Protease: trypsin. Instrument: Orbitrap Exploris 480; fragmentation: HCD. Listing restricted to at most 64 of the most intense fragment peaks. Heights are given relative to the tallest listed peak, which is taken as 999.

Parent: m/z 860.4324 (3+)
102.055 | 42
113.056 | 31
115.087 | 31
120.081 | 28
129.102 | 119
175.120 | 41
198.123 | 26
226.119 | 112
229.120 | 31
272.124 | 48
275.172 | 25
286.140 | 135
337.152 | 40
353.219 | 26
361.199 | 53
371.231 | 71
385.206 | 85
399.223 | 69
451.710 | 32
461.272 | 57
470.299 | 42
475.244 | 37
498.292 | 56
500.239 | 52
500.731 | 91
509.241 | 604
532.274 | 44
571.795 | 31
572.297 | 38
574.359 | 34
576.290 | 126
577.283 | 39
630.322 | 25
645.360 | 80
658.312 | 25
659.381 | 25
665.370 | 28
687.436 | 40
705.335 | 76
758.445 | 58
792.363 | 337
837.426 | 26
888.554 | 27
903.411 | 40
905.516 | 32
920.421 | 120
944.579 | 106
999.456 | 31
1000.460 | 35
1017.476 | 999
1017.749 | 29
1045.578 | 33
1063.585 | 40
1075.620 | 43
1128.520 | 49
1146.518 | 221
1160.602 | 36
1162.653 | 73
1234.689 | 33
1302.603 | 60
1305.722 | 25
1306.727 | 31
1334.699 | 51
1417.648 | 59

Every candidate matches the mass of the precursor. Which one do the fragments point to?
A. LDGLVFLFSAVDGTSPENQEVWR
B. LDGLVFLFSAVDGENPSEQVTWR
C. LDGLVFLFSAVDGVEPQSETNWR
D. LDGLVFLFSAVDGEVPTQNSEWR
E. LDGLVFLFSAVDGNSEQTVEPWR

LDGLVFLFSAVDGVEPQSETNWR, choice C. Ion matches (b and y): 14 for A, 14 for B, 22 for C, 18 for D and 14 for E.

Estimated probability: 0.99
Assigned peaks: 175.120 (y1 +R); 361.199 (y2 +W); 475.244 (y3 +N); 576.290 (y4 +T); 705.335 (y5 +E); 792.363 (y6 +S); 920.421 (y7 +Q); 1017.476 (y8 +P); 509.241 (y8++); 1146.518 (y9 +E); 1302.603 (y11 +GV); 1417.648 (y12 +D); 229.120 (b2 +LD); 286.140 (b3 +G); 399.223 (b4 +L); 498.292 (b5 +V); 645.360 (b6 +F); 758.445 (b7 +L); 905.516 (b8 +F); 1063.585 (b10 +SA); 1162.653 (b11 +V); 1334.699 (b13 +DG); 451.710 (y7-H2O++); 999.456 (y8-H2O); 500.239 (y8-H2O++); 500.731 (y8-NH3++); 1045.578 (b10-H2O); 371.231 (a4); 470.299 (a5); 198.123 (PQ-CO internal); 226.119 (PQ internal); 272.124 (VDG internal); 385.206 (DGLV internal); 102.055 (immonium E); 120.081 (immonium F); 1000.460 (y8-H2O 13C)